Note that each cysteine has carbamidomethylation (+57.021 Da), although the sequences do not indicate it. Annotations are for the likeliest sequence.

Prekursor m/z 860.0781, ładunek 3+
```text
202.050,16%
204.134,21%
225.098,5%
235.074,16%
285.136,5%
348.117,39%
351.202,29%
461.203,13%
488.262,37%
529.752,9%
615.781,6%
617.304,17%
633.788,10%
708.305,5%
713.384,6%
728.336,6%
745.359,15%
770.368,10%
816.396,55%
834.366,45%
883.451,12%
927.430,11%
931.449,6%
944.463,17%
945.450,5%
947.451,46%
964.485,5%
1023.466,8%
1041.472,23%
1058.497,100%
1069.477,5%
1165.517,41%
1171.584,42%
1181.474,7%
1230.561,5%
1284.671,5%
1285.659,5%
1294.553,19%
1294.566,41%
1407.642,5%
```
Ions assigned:
* 204.134 = y2
* 235.074 = b2
* 285.136 = int HF
* 348.117 = int W(diox)E
* 351.202 = y3
* 461.203 = int IW(diox)E
* 488.262 = y4
* 529.752 = y9^2
* 617.304 = y5
* 728.336 = y6-NH3
* 745.359 = y6
* 770.368 = b8-CH4SO
* 816.396 = y7
* 834.366 = b8
* 883.451 = b9-CH4SO
* 927.430 = y8-NH3
* 944.463 = y8
* 947.451 = b9
* 1041.472 = y9-NH3
* 1058.497 = y9
* 1165.517 = b10
* 1171.584 = y10
* 1230.561 = b11-CH4SO
* 1284.671 = y11
* 1294.566 = b11
* 1407.642 = b12
Candidates, best first: {"SM(ox)GGKEDLIW(diox)ELLNQAQEHFGK": "highly likely"}
Modified residues: oxidation on M2 and dioxidation on W10
Explained intensity: 86%
Protein match: Serotransferrin (TF, P02787)
Protein's organism: Homo sapiens
Neutral mass: 2577.212 Da
Order not shown by the fragments: S1-M2, G3-L8, G21-K22

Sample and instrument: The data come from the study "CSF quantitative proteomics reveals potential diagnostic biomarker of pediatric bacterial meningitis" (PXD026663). The sample was sourced from Homo sapiens. Sample details: material: cerebrospinal fluid. The protein sample was treated with trypsin for digestion. Analysis was carried out on Q Exactive. These are deconvoluted peaks, so an ion of higher charge, the precursor included, can appear at its 1+ m/z.